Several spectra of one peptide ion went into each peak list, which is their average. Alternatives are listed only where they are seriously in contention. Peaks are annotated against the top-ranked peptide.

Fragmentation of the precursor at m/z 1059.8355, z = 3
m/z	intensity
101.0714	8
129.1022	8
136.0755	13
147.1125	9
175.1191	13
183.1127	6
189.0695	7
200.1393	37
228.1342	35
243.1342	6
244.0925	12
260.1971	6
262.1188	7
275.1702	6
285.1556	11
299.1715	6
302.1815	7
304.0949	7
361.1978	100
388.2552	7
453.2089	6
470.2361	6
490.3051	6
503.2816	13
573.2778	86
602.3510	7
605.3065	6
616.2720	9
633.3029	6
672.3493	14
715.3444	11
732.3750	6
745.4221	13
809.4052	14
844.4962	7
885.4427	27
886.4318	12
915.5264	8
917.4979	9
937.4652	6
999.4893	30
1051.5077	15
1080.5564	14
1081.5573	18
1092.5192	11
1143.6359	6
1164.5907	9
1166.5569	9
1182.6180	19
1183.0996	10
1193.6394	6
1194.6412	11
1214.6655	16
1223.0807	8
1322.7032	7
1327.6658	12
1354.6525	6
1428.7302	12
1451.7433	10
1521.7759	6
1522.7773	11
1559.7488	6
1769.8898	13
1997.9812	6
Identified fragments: 175.1191 is y(1) | 361.1978 is y(2) | 573.2778 is y(4) | 672.3493 is y(5) | 809.4052 is y(6) | 937.4652 is y(7) | 1164.5907 is y(9) | 1327.6658 is y(10) | 1559.7488 is y(12) | 1769.8898 is y(14) | 885.4427 is y(14)++ | 1997.9812 is y(16) | 999.4893 is y(16)++ | 1092.5192 is y(18)++ | 1166.5569 is y(19)++ | 1354.6525 is y(22)++ | 228.1342 is b(2) | 285.1556 is b(3) | 470.2361 is b(5) | 633.3029 is b(6) | 732.3750 is b(7) | 453.2089 is b(5)-NH3 | 616.2720 is b(6)-NH3 | 715.3444 is b(7)-NH3 | 200.1393 is a(2) | 605.3065 is a(6) | 299.1715 is internal LGQ | 101.0714 is imm. Q | 136.0755 is imm. Y
Interpretation: NLGQGYVNF[+0.9840]GEPMPLMTYLNQHVPDWR (confident)
PTMs: deamidation on F9
Intensity explained: 61%
Backbone bonds with an ion: 18 of 26
Protein match: Glycerol-3-phosphate acyltransferase (plsB, P0A7A7)
Organism: Escherichia coli

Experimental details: Organism of origin: Escherichia coli. The peptide ions were fragmented by HCD.